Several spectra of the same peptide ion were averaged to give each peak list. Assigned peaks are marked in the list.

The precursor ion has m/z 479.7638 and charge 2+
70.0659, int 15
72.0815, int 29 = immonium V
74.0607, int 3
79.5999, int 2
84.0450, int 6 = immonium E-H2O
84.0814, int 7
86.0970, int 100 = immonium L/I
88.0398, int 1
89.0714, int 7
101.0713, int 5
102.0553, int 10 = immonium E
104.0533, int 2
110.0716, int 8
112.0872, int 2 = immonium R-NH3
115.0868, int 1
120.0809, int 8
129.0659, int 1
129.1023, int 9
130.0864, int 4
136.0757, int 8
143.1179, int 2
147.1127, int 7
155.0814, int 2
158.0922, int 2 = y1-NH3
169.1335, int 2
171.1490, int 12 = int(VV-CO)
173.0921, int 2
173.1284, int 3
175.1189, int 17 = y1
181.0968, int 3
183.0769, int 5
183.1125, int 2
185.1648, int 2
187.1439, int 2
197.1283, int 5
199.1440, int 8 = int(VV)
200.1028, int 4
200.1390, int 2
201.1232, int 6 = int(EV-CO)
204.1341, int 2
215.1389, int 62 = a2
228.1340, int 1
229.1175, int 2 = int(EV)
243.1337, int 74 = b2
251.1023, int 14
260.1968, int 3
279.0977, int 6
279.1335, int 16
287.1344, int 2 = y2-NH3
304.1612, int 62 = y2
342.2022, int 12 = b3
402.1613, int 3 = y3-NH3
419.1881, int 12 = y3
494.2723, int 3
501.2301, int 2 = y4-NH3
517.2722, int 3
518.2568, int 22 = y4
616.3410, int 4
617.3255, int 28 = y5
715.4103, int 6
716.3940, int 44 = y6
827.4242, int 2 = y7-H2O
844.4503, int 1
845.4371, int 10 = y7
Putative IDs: {"LEVVVN[Deamidated]ER": "99%"}
PTMs: deamidation on N6
Formula: C41H71N11O15
Monoisotopic mass: 957.5131 Da
Matched intensity: 74%
Source protein: DNA-binding protein H-NS (hns, P0ACF8)
Protein positions: 33-40
Taxon: Escherichia coli

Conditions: Taxon: Escherichia coli. The fragmentation method was HCD.